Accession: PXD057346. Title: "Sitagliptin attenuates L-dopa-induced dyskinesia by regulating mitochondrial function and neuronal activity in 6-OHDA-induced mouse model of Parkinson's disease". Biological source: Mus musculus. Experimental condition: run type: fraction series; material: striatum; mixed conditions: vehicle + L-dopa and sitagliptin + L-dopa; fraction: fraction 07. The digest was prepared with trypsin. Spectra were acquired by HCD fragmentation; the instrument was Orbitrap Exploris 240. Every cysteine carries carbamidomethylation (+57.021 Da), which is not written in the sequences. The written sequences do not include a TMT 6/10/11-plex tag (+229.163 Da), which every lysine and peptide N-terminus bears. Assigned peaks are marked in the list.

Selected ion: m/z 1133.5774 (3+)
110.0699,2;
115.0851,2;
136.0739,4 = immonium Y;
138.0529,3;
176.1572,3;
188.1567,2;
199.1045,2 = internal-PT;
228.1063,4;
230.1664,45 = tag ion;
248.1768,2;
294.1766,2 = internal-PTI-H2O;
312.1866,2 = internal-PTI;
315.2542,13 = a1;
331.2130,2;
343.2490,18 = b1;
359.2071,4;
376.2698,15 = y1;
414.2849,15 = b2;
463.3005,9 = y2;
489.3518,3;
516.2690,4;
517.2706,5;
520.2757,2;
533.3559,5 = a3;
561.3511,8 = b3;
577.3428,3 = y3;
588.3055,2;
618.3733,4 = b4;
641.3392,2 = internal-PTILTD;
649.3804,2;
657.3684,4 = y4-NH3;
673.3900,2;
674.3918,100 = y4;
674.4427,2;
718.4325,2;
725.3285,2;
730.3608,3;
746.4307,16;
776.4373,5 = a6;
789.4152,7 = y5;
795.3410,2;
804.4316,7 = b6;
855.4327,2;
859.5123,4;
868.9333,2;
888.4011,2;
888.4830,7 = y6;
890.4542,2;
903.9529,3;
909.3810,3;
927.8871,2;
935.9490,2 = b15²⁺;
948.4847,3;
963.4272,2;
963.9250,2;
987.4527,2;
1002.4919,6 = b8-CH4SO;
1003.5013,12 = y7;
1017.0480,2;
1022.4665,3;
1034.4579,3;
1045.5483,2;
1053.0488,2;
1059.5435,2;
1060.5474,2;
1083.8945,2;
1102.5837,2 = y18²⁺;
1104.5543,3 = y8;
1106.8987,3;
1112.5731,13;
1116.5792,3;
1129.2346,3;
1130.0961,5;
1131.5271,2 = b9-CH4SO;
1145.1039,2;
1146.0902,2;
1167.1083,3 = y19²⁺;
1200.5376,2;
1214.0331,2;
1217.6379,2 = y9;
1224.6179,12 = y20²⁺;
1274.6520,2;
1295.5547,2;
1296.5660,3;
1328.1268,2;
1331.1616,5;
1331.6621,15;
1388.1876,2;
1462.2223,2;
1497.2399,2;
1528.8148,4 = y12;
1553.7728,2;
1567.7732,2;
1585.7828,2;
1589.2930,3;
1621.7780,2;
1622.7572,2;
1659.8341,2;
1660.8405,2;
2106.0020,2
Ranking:
1) IAFGGEM(+15.99)DEATRYLAPTILTDVDPNSK (99%)
Mods: oxidation on M7 | Molecular formula: C144[13C]8H242N34[15N]2O49S | Monoisotopic mass: 3397.7481 Da | Explained intensity: 62% | Cleavages seen: 18 of 26 | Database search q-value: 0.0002 | Precursor neutral mass: 3397.710 Da
Likely also present: EFCENLSADCRENVIMTQILPCIK, charge 3, m/z 1133.55; its peaks: 489.3518 -> y2, 649.3804 -> y3, 746.4307 -> y4, 795.3410 -> b4, 859.5123 -> y5, 909.3810 -> b5, 1022.4665 -> b6, 1295.5547 -> b9